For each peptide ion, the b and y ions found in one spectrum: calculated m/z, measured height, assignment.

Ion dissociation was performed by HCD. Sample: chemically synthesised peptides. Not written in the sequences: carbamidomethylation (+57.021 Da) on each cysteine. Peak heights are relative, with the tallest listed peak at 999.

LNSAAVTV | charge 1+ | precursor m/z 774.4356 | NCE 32
219.134,714 = y2;
228.134,632 = b2;
315.166,387 = b3;
386.203,469 = b4;
457.241,999 = b5;
556.309,285 = b6

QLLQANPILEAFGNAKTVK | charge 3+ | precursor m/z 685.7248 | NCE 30
147.113,120 = y1;
242.150,999 = b2;
347.229,50 = y3;
355.234,569 = b3;
359.216,30 = y7++;
432.751,140 = y8++;
468.269,50 = y9++;
483.293,230 = b4;
554.330,819 = b5;
660.404,420 = y6;
694.401,170 = y13++;
717.425,170 = y7;
751.422,779 = y14++;
786.941,340 = y15++;
850.970,120 = y16++;
864.494,90 = y8;
907.512,150 = y17++;
935.531,90 = y9;
1501.837,80 = y14;
1572.874,40 = y15

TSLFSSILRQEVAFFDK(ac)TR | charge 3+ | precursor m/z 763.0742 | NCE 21
175.119,10 = y1;
189.087,100 = b2;
302.171,120 = b3;
354.687,60 = y5++;
428.222,90 = y6++;
446.272,30 = y3;
449.239,100 = b4;
463.740,30 = y7++;
503.290,20 = b9++;
513.274,50 = y8++;
536.271,50 = b5;
561.299,190 = y4;
567.319,20 = b10++;
631.841,290 = b11++;
681.375,330 = b12++;
708.367,390 = y5;
716.893,330 = b13++;
719.875,140 = y11++;
776.418,240 = y12++;
790.428,140 = b14++;
832.960,110 = y13++;
855.436,340 = y6;
863.962,80 = b15++;
876.476,240 = y14++;
919.992,719 = y15++;
926.473,410 = y7;
993.526,999 = y16++;
1025.542,100 = y8;
1050.068,150 = y17++;
1093.584,30 = y18++;
1262.674,20 = b11;
1282.643,20 = y10;
1361.742,20 = b12;
1432.779,20 = b13

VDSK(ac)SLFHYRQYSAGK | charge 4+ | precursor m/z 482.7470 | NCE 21
215.103,140 = b2;
478.745,200 = b8++;
486.249,30 = y12+++;
486.749,20 = y8++;
542.951,70 = y13+++;
555.278,40 = y9++;
571.962,809 = y14+++;
594.625,10 = b15+++;
610.304,999 = y15+++;
628.812,40 = y10++;
685.354,20 = y11++;
728.870,140 = y12++;
813.923,20 = y13++

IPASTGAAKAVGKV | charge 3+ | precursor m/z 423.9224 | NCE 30
118.086,162 = y1;
211.144,135 = b2;
246.181,108 = y2;
301.205,81 = y6++;
303.203,270 = y3;
400.753,81 = y9++;
402.271,135 = y4;
451.277,162 = y10++;
473.308,270 = y5;
494.793,621 = y11++;
512.793,27 = b12++;
530.311,783 = y12++;
578.838,999 = y13++;
601.403,108 = y6;
672.440,108 = y7;
743.477,54 = y8;
800.499,243 = y9;
901.547,108 = y10;
988.579,216 = y11;
1059.616,81 = y12

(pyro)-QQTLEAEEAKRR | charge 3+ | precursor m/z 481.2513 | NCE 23
240.098,210 = b2;
330.201,20 = y5++;
341.146,240 = b3;
394.722,40 = y6++;
430.241,400 = y7++;
454.230,70 = b4;
494.762,999 = y8++;
551.304,400 = y9++;
583.272,20 = b5;
601.828,639 = y10++

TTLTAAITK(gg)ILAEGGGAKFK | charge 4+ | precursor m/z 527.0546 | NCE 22
203.103,310 = b2;
316.187,10 = b3;
332.692,50 = y7++;
397.214,30 = y8++;
417.234,10 = b4;
432.732,100 = y9++;
444.926,20 = y12+++;
478.609,140 = y13+++;
488.271,20 = b5;
489.274,160 = y10++;
508.293,20 = b9++;
516.303,70 = y14+++;
539.982,40 = y15+++;
545.816,100 = y11++;
559.309,60 = b6;
563.661,90 = y16+++;
597.344,330 = y17+++;
607.356,20 = y6;
635.039,999 = y18+++;
664.378,40 = y7;
666.885,60 = y12++;
668.721,70 = y19+++;
672.393,50 = b7;
717.409,160 = y13++;
773.951,50 = y14++;
809.470,80 = y15++;
844.988,110 = y16++;
864.457,20 = y9;
895.512,70 = y17++

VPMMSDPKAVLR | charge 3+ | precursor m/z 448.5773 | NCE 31
175.119,60 = y1;
197.128,50 = b2;
288.203,20 = y2;
293.705,50 = y5++;
328.169,30 = b3;
342.232,999 = y6++;
387.271,50 = y3;
443.261,30 = y8++;
458.309,380 = y4;
459.209,10 = b4;
508.781,90 = y9++;
574.302,130 = y10++;
586.404,150 = y5;
622.828,120 = y11++;
661.268,90 = b6;
683.456,100 = y6;
885.515,40 = y8;
1016.556,20 = y9

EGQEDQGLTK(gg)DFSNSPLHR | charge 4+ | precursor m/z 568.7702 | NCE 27
175.119,120 = y1;
187.071,60 = b2;
261.661,300 = y4++;
305.177,170 = y5++;
312.178,140 = y2;
315.130,70 = b3;
358.177,50 = y9+++;
362.198,100 = y6++;
405.714,230 = y7++;
425.262,80 = y3;
438.890,410 = y10+++;
472.572,979 = y11+++;
479.249,340 = y8++;
510.267,160 = y12+++;
522.315,909 = y4;
529.274,340 = y13+++;
536.762,849 = y9++;
571.960,240 = y14+++;
609.347,260 = y5;
610.303,440 = y15+++;
653.317,250 = y16+++;
657.831,430 = y10++;
708.355,999 = y11++;
723.390,190 = y6;
744.279,110 = b7;
764.897,180 = y12++;
793.408,799 = y13++;
810.422,180 = y7;
957.490,40 = y8;
979.472,60 = y16++;
1072.517,70 = y9

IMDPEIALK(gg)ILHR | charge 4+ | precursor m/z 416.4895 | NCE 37
175.119,579 = y1;
245.132,100 = b2;
312.178,559 = y2;
360.159,390 = b3;
390.746,200 = y5++;
425.262,799 = y3;
447.288,220 = y6++;
457.212,70 = b4;
482.806,200 = y7++;
538.346,999 = y4;
539.348,310 = y8++;
586.254,180 = b5;
652.396,20 = y10++;
699.338,20 = b6;
780.484,589 = y5;
893.568,180 = y6;
964.605,200 = y7;
1077.689,40 = y8

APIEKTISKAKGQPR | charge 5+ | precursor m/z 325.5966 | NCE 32
136.589,80 = y2++;
169.097,739 = b2;
175.119,589 = y1;
272.172,869 = y2;
282.181,230 = b3;
291.175,20 = y8+++;
293.177,150 = y5++;
320.687,60 = b6++;
328.696,250 = y6++;
328.870,20 = y9+++;
377.229,40 = b7++;
392.743,160 = y7++;
400.230,50 = y3;
405.251,60 = y11+++;
411.224,130 = b4;
436.259,490 = y8++;
457.252,999 = y4;
484.792,30 = b9++;
492.801,130 = y9++;
539.319,50 = b5;
543.325,240 = y10++;
585.347,320 = y5;
607.372,40 = y11++;
640.366,70 = b6;
656.384,480 = y6;
784.479,40 = y7;
871.511,90 = y8

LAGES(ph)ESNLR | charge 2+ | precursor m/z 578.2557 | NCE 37
175.119,899 = y1;
185.128,999 = b2;
242.150,390 = b3;
288.203,240 = y2;
371.193,60 = b4;
402.246,270 = y3;
489.278,70 = y4;
785.319,300 = y6;
971.383,400 = y8;
1042.420,160 = y9

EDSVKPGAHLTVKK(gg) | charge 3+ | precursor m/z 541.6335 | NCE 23
245.077,210 = b2;
261.156,200 = y1;
332.109,110 = b3;
351.729,50 = y5++;
389.251,90 = y2;
420.259,160 = y6++;
431.177,50 = b4;
455.777,20 = y7++;
461.225,999 = b9++;
484.288,30 = y8++;
488.319,140 = y3;
517.767,649 = b10++;
532.814,699 = y9++;
559.272,110 = b5;
568.291,130 = b11++;
589.367,829 = y4;
596.862,559 = y10++;
617.825,30 = b12++;
646.396,180 = y11++;
681.872,120 = b13++;
689.912,599 = y12++;
702.451,460 = y5;
747.425,120 = y13++;
784.384,60 = b8;
921.442,50 = b9;
1064.621,20 = y9

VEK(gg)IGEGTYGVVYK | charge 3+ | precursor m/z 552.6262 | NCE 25
147.113,150 = y1;
229.118,440 = b2;
310.176,290 = y2;
364.703,300 = y6++;
385.706,70 = b6++;
409.245,200 = y3;
415.226,90 = y7++;
443.737,30 = y8++;
464.740,70 = b8++;
471.256,150 = b3;
508.313,90 = y4;
536.769,50 = y10++;
546.272,60 = b9++;
565.334,999 = y5;
584.340,170 = b4;
593.311,70 = y11++;
641.362,90 = b5;
714.380,569 = y12++;
728.398,979 = y6;
770.404,330 = b6;
778.901,160 = y13++;
827.426,130 = b7;
829.445,190 = y7;
886.467,500 = y8;
928.473,150 = b8;
1015.509,40 = y9;
1072.531,250 = y10;
1185.615,70 = y11